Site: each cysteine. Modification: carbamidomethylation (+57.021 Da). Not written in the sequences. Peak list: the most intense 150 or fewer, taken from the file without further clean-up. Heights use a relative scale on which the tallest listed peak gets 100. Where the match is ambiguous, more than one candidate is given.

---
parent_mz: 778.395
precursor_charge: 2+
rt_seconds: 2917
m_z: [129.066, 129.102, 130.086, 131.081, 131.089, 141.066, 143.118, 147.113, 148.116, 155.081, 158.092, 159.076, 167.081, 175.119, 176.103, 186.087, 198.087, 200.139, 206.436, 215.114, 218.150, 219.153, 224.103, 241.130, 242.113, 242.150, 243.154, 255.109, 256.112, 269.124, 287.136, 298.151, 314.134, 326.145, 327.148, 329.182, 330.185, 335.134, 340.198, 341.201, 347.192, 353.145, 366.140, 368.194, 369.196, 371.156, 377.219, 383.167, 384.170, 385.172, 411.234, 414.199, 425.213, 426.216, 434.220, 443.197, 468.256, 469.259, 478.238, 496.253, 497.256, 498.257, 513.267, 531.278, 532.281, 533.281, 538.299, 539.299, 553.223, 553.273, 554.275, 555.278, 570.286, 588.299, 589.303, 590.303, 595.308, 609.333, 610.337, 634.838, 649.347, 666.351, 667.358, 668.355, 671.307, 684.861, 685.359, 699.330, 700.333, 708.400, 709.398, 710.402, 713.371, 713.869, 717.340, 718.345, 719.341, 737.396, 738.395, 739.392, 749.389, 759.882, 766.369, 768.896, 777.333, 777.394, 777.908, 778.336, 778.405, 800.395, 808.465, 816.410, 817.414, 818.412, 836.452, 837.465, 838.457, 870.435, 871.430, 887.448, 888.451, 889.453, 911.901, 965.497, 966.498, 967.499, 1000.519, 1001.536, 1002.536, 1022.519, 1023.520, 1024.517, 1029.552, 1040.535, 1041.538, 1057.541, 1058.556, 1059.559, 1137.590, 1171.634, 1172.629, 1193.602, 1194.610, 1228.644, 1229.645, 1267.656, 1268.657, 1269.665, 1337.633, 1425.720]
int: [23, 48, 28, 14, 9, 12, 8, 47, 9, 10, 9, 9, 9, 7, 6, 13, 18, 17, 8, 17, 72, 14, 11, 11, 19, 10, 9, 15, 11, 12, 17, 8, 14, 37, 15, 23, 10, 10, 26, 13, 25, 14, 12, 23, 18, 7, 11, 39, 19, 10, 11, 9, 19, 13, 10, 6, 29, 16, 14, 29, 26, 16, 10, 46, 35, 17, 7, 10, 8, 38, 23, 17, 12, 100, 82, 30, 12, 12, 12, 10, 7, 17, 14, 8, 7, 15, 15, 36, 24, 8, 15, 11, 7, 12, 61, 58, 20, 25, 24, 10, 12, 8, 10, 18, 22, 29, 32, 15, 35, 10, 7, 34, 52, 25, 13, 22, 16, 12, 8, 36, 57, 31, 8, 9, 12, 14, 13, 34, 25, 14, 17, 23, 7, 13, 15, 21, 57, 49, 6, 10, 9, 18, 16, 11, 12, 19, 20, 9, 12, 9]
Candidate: (ac)-AGTGGLGLAVEGPSEAK
Match confidence: strong, 90%
PTMs: acetylation on the N-terminus; Backbone bonds with an ion: 9 of 16; From protein: Filamin-A (FLNA, P21333); Position in protein: 1383-1399; Organism: Homo sapiens; Order not shown by the fragments: A1-L8
Matched peaks: 147.113 -> y1 +K, 218.150 -> y2 +A, 347.192 -> y3 +E, 434.220 -> y4 +S, 531.278 -> y5 +P, 588.299 -> y6 +G, 717.340 -> y7 +E, 816.410 -> y8 +V, 887.448 -> y9 +A, 129.102 -> y1-H2O, 130.086 -> y1-NH3, 200.139 -> y2-H2O, 329.182 -> y3-H2O, 513.267 -> y5-H2O, 570.286 -> y6-H2O, 699.330 -> y7-H2O, 1040.535 -> y11-NH3, 1267.656 -> y14-NH3, 684.861 -> y15-NH3++, 1425.720 -> y16-NH3, 713.371 -> y16-NH3++, 778.405 -> precursor++, 224.103 -> internal GPS-H2O, 242.113 -> internal GPS, 242.150 -> internal GLA, 314.134 -> internal PSE, 371.156 -> internal EGPS, 385.172 -> internal PSEA, 148.116 -> y1 M+1, 219.153 -> y2 M+1, 330.185 -> y3-H2O M+1, 685.359 -> y15-NH3++ M+1, 700.333 -> y7-H2O M+1, 713.869 -> y16-NH3++ M+1, 718.345 -> y7 M+1, 1041.538 -> y11-NH3 M+1, 1268.657 -> y14-NH3 M+1, 1269.665 -> y14-NH3 M+2

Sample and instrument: Sample species: Homo sapiens. Sample conditions: clinical group: histologically normal; time: adult; material: urinary bladder; extract: basic reversed-phase peptide fractionation; method: basic reversed-phase fractionation, LTQ Orbitrap Elite; fraction: 03. Frag. method: HCD.